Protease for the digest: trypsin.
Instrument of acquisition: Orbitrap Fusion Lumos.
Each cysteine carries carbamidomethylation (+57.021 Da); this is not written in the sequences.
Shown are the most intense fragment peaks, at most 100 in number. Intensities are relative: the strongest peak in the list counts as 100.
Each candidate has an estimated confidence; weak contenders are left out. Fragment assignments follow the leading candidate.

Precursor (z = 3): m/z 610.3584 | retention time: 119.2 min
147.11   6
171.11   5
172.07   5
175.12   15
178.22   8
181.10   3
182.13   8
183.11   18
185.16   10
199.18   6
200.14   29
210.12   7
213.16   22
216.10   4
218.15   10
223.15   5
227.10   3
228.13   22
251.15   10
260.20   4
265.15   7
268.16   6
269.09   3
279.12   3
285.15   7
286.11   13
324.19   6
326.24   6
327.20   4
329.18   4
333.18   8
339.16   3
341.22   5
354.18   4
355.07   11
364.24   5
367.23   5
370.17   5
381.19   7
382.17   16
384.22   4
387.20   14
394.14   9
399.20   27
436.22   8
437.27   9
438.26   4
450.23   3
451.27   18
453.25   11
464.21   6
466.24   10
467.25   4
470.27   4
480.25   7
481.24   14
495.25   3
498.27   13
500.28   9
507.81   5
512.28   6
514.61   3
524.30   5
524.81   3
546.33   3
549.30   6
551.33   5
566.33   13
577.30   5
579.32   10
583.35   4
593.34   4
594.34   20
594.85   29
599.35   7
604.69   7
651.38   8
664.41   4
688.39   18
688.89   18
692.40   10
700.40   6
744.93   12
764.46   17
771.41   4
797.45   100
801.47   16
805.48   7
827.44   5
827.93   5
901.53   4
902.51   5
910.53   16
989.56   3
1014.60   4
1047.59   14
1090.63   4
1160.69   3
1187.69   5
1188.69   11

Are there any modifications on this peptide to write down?
No modifications to list.

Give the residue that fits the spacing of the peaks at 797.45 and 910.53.
Observed 113.08, residue mass 113.08, matched to leucine or isoleucine (L/I).

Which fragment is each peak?
y1 175.12
y3 387.20
y4 500.28
y5 599.35
y6 700.40
y7 797.45
y8 910.53
y9 1047.59
y9++ 524.30
y12++ 688.39
y13++ 744.93
y14++ 801.47
b2 228.13
b3 341.22
y3-NH3 370.17
b2-H2O 210.12
b3-NH3 324.19
b6-H2O 651.38
b7-H2O 764.46
b8-H2O 901.53
b8-NH3 902.51
b8-H2O++ 451.27
b9-H2O 1014.60
b9-H2O++ 507.81
a2 200.14
p-NH3+++ 604.69
internal-VL-CO 185.16
internal-VL 213.16
internal-SQ 216.10
internal-LH-CO 223.15
internal-LH 251.15
internal-VLL 326.24
internal-LSQ 329.18
internal-LHL 364.24
internal-SQLH 466.24
y12++ M+1 688.89

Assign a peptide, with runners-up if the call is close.
QVLLSQLHLPTVLPDR
Confidence: very strong, 99%

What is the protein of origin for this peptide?
Phosphatidylinositol N-acetylglucosaminyltransferase subunit Q (PIGQ, Q9BRB3), residues 135 to 150.

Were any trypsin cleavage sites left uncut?
Missed cleavages: none.